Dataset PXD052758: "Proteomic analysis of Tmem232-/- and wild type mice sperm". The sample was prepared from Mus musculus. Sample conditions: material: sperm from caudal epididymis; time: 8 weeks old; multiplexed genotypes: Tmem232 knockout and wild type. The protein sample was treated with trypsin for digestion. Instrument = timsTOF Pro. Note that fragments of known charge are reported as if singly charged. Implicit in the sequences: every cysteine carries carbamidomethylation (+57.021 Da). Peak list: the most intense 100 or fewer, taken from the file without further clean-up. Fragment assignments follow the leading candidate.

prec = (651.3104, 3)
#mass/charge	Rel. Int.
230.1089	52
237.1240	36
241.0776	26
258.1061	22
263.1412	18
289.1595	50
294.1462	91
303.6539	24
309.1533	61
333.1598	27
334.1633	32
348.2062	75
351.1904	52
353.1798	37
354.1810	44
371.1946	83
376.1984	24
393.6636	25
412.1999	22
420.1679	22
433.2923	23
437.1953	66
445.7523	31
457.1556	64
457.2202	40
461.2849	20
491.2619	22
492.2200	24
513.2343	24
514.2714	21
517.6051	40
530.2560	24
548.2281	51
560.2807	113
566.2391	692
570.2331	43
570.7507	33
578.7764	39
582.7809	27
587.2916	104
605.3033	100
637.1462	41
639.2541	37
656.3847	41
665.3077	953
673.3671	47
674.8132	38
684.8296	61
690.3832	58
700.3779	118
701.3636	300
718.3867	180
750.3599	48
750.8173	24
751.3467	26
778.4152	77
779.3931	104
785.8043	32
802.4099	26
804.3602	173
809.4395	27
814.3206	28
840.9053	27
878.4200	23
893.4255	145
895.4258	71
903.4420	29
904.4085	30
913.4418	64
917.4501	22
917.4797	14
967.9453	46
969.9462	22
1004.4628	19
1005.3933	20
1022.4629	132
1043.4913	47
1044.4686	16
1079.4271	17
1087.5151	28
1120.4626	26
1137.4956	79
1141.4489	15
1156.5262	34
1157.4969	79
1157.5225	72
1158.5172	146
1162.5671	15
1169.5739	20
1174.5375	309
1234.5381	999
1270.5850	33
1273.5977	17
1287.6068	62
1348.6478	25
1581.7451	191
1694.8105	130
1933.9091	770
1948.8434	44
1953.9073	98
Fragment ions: 437.20: y3, 566.24: y4, 665.31: y5, 333.16: y5++, 893.43: y7, 1022.46: y8, 1137.50: y9, 1234.54: y10, 1581.75: y13, 1694.81: y14, 258.11: b2, 371.19: b3, 605.30: b5, 718.39: b6, 530.26: b9++, 1174.54: b10, 1287.61: b11, 420.17: y3-NH3, 548.23: y4-H2O, 1004.46: y8-H2O, 1120.46: y9-NH3, 903.44: y15-H2O++, 241.08: b2-NH3, 353.18: b3-H2O, 587.29: b5-H2O, 294.15: b5-H2O++, 700.38: b6-H2O, 701.36: b6-NH3, 351.19: b6-NH3++, 913.44: b8-NH3, 457.22: b8-NH3++, 1156.53: b10-H2O, 1157.52: b10-NH3, 578.78: b10-H2O++, 1270.59: b11-NH3, 684.83: b12-H2O++, 230.11: a2, 457.16: int(PDED), 461.28: int(IPHI), 560.28: int(PHIPD)
Putative peptide: QEIPHIPDEDIVEMMR, 99%
Molecular formula: C83H134N22O28S2; Backbone bonds with an ion: 11 of 15; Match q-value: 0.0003; Protein: Beta-defensin (Defb23, Q30KP0); Position in protein: 69-84